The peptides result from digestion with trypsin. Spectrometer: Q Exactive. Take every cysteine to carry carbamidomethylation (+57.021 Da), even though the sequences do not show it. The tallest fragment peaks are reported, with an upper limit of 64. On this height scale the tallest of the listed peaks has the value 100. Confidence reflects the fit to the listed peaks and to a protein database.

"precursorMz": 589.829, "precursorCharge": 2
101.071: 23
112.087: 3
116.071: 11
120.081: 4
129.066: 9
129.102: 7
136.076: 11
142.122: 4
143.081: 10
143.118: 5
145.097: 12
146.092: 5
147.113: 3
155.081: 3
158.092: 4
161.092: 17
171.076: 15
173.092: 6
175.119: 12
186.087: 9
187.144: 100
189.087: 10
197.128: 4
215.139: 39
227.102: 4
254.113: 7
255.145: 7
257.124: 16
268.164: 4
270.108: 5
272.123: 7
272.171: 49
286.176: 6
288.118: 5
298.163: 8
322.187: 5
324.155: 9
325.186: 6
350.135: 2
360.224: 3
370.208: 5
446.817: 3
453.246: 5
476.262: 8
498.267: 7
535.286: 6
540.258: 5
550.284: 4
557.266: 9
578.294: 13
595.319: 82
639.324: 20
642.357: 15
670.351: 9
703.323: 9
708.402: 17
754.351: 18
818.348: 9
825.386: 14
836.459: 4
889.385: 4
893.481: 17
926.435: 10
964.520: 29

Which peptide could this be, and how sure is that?
- TLAGQLPPEPR: near certain

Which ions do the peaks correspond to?
175.119 -> y1; 272.171 -> y2; 498.267 -> y4; 595.319 -> y5; 298.163 -> y5++; 708.402 -> y6; 836.459 -> y7; 893.481 -> y8; 964.520 -> y9; 215.139 -> b2; 286.176 -> b3; 158.092 -> y1-NH3; 255.145 -> y2-NH3; 578.294 -> y5-NH3; 197.128 -> b2-H2O; 268.164 -> b3-H2O; 325.186 -> b4-H2O; 453.246 -> b5-H2O; 187.144 -> a2; 129.066 -> internal AG; 186.087 -> internal GQ; 227.102 -> internal PE; 257.124 -> internal AGQ; 324.155 -> internal PPE; 370.208 -> internal LAGQ; 101.071 -> immonium Q; 112.087 -> immonium R-NH3

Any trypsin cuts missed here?
None were missed.

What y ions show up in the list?
y1, y2, y4, y5, y6, y7, y8 and y9.